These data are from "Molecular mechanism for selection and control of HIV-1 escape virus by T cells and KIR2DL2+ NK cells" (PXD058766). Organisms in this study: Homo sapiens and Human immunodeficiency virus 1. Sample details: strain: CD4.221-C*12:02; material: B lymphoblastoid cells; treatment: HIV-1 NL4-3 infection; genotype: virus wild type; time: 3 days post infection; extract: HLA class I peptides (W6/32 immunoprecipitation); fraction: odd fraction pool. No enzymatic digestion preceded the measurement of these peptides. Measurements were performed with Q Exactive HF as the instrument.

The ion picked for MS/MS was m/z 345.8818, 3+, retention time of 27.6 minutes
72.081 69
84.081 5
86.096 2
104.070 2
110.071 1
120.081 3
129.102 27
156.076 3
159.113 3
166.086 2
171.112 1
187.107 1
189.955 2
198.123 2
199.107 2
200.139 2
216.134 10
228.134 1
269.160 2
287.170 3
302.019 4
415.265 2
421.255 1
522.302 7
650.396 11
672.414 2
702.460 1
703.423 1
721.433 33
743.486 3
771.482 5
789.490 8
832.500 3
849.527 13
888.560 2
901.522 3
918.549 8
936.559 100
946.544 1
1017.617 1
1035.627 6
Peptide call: VSKAKTRVF (secure, 99%)
Molecular formula: C47H82N14O12; Monoisotopic mass: 1034.6237 Da; Precursor error: -0.1 ppm; Intensity explained: 83%; Cleavages seen: 8 of 8; Organism: Homo sapiens; Precursor neutral mass: 1034.624 Da; Stretches of unproven order: none
Identified fragments: {"166.086": "y1", "421.255": "y3", "522.302": "y4", "650.396": "y5", "721.433": "y6", "849.527": "y7", "936.559": "y8", "187.107": "b2", "771.482": "b7", "703.423": "y6-H2O", "832.500": "y7-NH3", "918.549": "y8-H2O", "159.113": "a2", "743.486": "a7", "1035.627": "prec", "198.123": "internal SK-H2O", "200.139": "internal KA", "216.134": "internal SK", "269.160": "internal SKA-H2O", "287.170": "internal SKA", "415.265": "internal SKAK", "72.081": "imm. V", "84.081": "imm. K-NH3", "120.081": "imm. F"}